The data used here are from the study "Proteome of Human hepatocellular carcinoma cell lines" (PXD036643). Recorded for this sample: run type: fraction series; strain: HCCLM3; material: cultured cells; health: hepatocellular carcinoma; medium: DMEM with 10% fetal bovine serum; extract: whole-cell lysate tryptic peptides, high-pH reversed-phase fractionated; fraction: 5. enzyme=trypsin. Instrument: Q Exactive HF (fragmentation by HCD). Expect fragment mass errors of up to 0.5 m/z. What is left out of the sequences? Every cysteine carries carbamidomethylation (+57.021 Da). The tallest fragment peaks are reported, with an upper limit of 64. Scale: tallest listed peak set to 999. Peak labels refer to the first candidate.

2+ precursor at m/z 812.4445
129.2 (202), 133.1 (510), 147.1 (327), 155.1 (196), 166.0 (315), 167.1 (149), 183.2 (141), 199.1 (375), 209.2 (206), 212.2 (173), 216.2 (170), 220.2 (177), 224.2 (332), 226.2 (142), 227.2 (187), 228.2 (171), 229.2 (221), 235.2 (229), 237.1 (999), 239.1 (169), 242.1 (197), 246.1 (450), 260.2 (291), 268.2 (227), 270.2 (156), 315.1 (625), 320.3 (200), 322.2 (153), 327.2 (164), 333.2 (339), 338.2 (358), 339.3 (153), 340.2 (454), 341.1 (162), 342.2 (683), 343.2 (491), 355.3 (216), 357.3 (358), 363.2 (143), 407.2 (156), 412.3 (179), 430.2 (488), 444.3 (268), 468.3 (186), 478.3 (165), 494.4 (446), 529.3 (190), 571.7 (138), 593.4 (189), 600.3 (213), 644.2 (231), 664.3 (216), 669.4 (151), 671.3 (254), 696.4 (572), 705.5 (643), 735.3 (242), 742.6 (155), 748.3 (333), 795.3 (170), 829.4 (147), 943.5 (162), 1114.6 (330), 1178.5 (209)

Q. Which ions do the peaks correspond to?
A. 147.1 y1, 260.2 y2, 357.3 y3, 696.4 y6, 795.3 y7, 237.1 b2, 338.2 b3, 671.3 b6, 829.4 b8, 129.2 y1-H2O, 242.1 y2-H2O, 320.3 b3-H2O, 209.2 a2, 468.3 y4-NH3 or y9-H2O^2+

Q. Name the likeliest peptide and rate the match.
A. VHTYGIASVPNQPLK, probability 0.99

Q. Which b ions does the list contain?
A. b2, b3, b6 and b8.

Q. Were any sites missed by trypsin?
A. The peptide contains none.

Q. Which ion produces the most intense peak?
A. m/z 237.1 represents b2, namely the first 2 residues (VH), charge 1+.

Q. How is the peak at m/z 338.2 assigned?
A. m/z 338.2 is b3: the first 3 residues (VHT), charge 1+.